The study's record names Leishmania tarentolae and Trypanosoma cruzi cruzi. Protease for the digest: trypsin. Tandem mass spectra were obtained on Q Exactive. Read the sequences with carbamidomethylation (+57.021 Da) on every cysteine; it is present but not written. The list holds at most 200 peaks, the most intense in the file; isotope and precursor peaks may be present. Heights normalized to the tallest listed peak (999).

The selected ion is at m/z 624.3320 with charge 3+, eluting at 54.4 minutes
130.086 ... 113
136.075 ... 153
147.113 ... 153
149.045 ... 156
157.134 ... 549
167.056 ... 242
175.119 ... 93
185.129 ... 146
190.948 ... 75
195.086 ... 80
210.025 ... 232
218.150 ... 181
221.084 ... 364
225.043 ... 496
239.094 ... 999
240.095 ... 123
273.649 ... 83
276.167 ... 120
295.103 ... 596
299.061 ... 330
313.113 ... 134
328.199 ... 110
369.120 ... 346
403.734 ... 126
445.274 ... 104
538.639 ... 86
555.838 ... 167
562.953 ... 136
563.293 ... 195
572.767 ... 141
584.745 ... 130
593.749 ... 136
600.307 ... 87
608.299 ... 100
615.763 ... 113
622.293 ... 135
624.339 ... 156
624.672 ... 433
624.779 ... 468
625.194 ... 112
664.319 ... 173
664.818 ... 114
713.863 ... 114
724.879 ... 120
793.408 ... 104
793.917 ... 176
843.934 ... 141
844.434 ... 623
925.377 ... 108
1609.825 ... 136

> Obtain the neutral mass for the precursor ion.
1869.974 Da, obtained as 3 × (m/z − 1.00728).

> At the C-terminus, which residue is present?
Lysine (K).

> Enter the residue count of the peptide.
The peptide is 17 residues long.

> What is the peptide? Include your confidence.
{"AITHRVQYGGDEVVQAK": "secure"}

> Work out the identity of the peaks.
y1-NH3 130.086; imm(Y) 136.075; y1 147.113; a2 157.134; b2 185.129; y2 218.150; y3-H2O 328.199; b7++ 403.734; y4 445.274; y15+++ 562.953; b12++ 664.319; b12++ iso1 664.818; b13++ 713.863; y13++ 724.879; y14++ 793.408; y15++ 843.934